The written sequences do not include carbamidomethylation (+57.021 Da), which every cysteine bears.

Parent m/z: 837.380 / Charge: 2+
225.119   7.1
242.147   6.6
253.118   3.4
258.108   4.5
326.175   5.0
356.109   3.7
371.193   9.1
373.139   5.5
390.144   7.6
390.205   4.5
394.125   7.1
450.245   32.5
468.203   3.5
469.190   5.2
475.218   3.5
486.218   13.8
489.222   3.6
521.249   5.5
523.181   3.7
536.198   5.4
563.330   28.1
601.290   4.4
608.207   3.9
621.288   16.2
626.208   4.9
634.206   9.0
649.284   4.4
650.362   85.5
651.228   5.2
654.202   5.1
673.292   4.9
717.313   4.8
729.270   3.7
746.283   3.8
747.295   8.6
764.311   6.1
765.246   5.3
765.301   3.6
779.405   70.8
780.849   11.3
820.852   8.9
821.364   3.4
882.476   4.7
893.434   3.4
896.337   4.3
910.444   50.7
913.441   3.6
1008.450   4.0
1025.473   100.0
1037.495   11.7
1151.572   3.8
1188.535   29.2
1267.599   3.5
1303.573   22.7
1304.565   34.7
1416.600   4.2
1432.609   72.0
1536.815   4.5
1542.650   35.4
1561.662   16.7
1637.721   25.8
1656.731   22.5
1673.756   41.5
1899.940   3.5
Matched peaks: 242.147 is b2, 258.108 is QE internal, 371.193 is b3, 390.205 is y6^2, 394.125 is DYD internal, 450.245 is y3, 469.190 is b4-NH3, 486.218 is b4, 536.198 is QEDY internal, 563.330 is y4, 621.288 is a5, 649.284 is b5, 650.362 is y5, 764.311 is b6, 779.405 is y6, 910.444 is y7, 1008.450 is y8-NH3, 1025.473 is y8, 1188.535 is y9, 1303.573 is y10, 1304.565 is y10 isotope, 1432.609 is y11, 1542.650 is y12-H2O, 1673.756 is precursor
Ranked matches:
- LQEDYDMESLFQR, very strong, 99%
Mods: none
Formula: C72H108N18O26S
Calculated mass: 1672.7403 Da
Explained intensity: 73%
Bond coverage: 9 of 12
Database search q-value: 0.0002
Source protein: Leukocyte elastase inhibitor (Serpinb9, O08797)
Species: Mus musculus
Measured neutral mass: 1672.745 Da

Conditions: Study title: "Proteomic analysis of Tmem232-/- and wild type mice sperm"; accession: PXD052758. Sample origin: Mus musculus. Experimental condition: material: sperm from caudal epididymis; time: 8 weeks old; multiplexed genotypes: Tmem232 knockout and wild type. Proteolysis was carried out with trypsin. MS instrument: timsTOF Pro. Charge deconvolution was applied to those fragments whose charge was readable.